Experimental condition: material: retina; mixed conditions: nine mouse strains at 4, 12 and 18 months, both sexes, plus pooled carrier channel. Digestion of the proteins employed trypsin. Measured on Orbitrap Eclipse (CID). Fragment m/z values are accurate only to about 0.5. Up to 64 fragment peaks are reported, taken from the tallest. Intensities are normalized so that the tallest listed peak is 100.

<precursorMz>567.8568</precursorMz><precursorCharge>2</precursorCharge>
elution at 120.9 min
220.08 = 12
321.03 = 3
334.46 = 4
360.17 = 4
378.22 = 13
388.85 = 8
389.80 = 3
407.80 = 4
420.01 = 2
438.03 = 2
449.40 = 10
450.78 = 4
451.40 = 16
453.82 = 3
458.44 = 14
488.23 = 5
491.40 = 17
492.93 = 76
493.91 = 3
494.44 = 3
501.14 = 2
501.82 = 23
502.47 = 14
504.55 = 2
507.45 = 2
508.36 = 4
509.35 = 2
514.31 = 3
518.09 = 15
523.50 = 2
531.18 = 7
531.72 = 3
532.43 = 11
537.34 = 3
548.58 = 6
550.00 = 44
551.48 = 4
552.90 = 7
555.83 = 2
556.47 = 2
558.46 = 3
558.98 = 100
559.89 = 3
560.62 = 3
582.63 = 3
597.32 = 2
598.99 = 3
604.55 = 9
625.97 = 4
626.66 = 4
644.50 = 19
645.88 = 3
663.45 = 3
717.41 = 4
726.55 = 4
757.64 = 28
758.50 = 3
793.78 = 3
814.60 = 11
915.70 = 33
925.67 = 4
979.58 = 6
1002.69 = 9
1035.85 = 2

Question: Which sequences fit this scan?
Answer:
- [TMTpro]-LLLLGTSN	99%

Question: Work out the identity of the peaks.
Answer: 220.08 is y2, 360.17 is y4-H2O, 378.22 is y4, 491.40 is y5, 558.98 is parent-H2O^2+, 604.55 is y6, 644.50 is b3, 717.41 is y7, 757.64 is b4, 758.50 is b4 isotope, 814.60 is b5, 915.70 is b6, 1002.69 is b7

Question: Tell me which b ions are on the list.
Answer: b3, b4, b5, b6 and b7.

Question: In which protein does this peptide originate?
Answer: Guanine nucleotide-binding protein G(z) subunit alpha (Gnaz, O70443), residues 36 to 43.

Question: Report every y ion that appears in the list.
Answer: y2, y4, y5, y6 and y7.

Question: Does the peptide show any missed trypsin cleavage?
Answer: No site was missed.